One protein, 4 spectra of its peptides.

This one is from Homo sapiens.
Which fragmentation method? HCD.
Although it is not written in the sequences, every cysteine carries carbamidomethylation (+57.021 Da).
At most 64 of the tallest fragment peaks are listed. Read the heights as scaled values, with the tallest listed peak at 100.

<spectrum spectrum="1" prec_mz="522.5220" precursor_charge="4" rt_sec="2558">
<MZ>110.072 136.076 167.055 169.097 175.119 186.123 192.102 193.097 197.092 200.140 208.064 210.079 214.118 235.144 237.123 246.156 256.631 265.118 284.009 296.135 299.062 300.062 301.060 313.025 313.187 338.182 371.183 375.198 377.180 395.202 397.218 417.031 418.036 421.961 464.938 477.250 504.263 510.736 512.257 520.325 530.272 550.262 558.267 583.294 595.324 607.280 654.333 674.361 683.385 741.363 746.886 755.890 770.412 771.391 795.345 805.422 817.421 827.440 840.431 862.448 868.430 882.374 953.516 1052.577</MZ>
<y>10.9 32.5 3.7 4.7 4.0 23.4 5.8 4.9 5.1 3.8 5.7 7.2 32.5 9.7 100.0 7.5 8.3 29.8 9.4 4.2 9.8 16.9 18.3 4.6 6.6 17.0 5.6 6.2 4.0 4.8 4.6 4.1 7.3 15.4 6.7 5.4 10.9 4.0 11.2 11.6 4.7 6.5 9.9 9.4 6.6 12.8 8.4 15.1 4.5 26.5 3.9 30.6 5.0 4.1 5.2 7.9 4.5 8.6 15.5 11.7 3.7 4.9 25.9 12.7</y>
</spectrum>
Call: TYVNVYGTHVLVSAAHEAR
Est. probability: 99%
Explained peaks: imm H (110.072); imm Y (136.076); y(1) (175.119); internal VN-CO (186.123); internal VN (214.118); a(2) (237.123); y(2) (246.156); y(4)++ (256.631); b(2) (265.118); internal GTH (296.135); internal VNV (313.187); internal THV (338.182); y(7)++ (371.183); y(3) (375.198); internal YVN (377.180); internal GTHV (395.202); y(11)+++ (397.218); y(14)+++ (504.263); y(4) (512.257); y(5) (583.294); y(11)++ (595.324); y(6) (654.333); y(13)++ (674.361); y(7) (741.363); y(14)-H2O++ (746.886); y(14)++ (755.890); y(15)++ (805.422); y(8) (840.431); y(16)++ (862.448); y(9) (953.516); y(10) (1052.577)

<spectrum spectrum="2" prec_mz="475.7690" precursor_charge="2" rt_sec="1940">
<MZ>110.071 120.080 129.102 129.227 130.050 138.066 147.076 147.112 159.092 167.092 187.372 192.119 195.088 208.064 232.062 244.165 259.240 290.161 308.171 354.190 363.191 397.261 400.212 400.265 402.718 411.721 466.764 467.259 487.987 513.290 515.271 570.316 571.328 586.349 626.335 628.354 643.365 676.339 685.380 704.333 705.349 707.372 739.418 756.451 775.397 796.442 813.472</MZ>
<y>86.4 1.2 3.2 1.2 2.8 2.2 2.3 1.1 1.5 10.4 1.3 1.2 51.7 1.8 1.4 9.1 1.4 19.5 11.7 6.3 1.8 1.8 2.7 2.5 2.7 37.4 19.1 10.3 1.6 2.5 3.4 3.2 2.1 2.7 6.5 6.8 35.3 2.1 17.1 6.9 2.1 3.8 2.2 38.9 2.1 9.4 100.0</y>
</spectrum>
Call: HGLGWRPK
Est. probability: 99%
Explained peaks: imm H (110.071); y(1)-H2O (129.102); y(1) (147.112); imm W (159.092); a(2) (167.092); b(2) (195.088); y(2) (244.165); b(3)-H2O (290.161); b(3) (308.171); b(6)++ (354.190); internal GWR (400.212); y(3) (400.265); b(7)++ (402.718); precursor-H2O++ (466.764); precursor-NH3++ (467.259); internal LGWR (513.290); y(4) (586.349); y(5)-NH3 (626.335); y(5) (643.365); b(6) (707.372); y(6)-NH3 (739.418); y(6) (756.451); y(7)-NH3 (796.442); y(7) (813.472)

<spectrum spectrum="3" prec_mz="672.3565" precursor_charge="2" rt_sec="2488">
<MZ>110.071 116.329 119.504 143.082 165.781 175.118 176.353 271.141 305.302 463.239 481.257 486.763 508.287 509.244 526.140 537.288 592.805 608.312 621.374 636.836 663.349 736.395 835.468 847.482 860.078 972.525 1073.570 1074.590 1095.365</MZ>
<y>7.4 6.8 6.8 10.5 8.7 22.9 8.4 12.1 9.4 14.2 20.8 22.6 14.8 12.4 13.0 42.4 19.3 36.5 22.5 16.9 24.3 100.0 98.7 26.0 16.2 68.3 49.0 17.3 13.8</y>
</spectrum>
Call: AAQTHVDLSFVR
Est. probability: 99%
Explained peaks: imm H (110.071); b(2) (143.082); y(1) (175.118); b(3) (271.141); y(8)++ (486.763); y(4) (508.287); b(5) (509.244); y(9)++ (537.288); y(10)-NH3++ (592.805); b(6) (608.312); y(5) (621.374); y(11)++ (636.836); precursor-H2O++ (663.349); y(6) (736.395); y(7) (835.468); y(8) (972.525); y(9) (1073.570)

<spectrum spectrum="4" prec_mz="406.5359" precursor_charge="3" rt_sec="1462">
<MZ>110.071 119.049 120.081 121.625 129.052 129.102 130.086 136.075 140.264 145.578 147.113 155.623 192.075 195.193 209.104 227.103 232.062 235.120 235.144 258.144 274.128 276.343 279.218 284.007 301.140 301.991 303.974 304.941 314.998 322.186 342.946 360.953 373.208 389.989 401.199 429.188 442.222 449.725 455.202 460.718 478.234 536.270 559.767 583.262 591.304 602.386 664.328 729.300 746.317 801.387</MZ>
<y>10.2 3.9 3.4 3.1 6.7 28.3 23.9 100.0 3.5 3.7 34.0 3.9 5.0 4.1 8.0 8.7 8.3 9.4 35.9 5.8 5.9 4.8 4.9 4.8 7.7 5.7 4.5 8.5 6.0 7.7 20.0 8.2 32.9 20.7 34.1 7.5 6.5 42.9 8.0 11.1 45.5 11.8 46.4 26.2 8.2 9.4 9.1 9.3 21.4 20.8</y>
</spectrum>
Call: VYGPHQYPEK
Est. probability: 99%
Explained peaks: imm H (110.071); y(1)-H2O (129.102); y(1)-NH3 (130.086); imm Y (136.075); y(1) (147.113); internal PE (227.103); internal PH (235.120); a(2) (235.144); y(2)-H2O (258.144); y(3) (373.208); y(6)++ (401.199); internal HQY (429.188); y(7)++ (449.725); internal YGPH (455.202); y(8)++ (478.234); y(4) (536.270); y(9)++ (559.767); y(5) (664.328); y(6) (801.387)

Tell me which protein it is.
dTDP-D-glucose 4,6-dehydratase (TGDS, O95455).

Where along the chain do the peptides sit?
AAQTHVDLSFVR (99-110), TYVNVYGTHVLVSAAHEAR (115-133), VYGPHQYPEK (196-205), HGLGWRPK (310-317).

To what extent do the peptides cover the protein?
Out of 350 residues, 49; that is 14%.